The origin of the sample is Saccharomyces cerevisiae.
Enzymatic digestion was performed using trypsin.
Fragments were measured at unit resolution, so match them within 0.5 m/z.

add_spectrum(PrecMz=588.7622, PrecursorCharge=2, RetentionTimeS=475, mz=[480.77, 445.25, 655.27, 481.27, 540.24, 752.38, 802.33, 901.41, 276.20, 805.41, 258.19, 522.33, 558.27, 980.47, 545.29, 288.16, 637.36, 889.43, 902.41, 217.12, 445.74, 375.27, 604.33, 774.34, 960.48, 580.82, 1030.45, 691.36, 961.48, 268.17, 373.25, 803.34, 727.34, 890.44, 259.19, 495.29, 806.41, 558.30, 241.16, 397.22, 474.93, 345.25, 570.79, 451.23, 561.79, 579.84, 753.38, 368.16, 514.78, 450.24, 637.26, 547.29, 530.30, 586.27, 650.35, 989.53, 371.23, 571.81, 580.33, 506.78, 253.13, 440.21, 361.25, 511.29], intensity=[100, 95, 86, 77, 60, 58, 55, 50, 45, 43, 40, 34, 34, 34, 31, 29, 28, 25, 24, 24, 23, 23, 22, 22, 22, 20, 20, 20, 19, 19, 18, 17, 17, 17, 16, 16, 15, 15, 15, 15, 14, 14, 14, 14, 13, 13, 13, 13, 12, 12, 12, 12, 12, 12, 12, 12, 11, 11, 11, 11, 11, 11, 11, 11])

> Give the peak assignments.
276.20 is y2, 375.27 is y3, 522.33 is y4, 637.36 is y5, 752.38 is y6, 889.43 is y7, 445.25 is y7^2, 960.48 is y8, 480.77 is y8^2, 545.29 is y9^2, 217.12 is b2, 288.16 is b3, 540.24 is b5, 655.27 is b6, 802.33 is b7, 901.41 is b8, 1030.45 is b9, 258.19 is y2-18, 397.22 is a4, 579.84 is prec-18^2, 753.38 is y6 13C, 803.34 is b7 13C, 890.44 is y7 13C, 902.41 is b8 13C

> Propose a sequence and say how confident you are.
{"SEAHDDFVEK": "99%"}

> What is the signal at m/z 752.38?
The peak at m/z 752.38 is assigned to y6, which represents the last 6 residues (DDFVEK), charge 1+.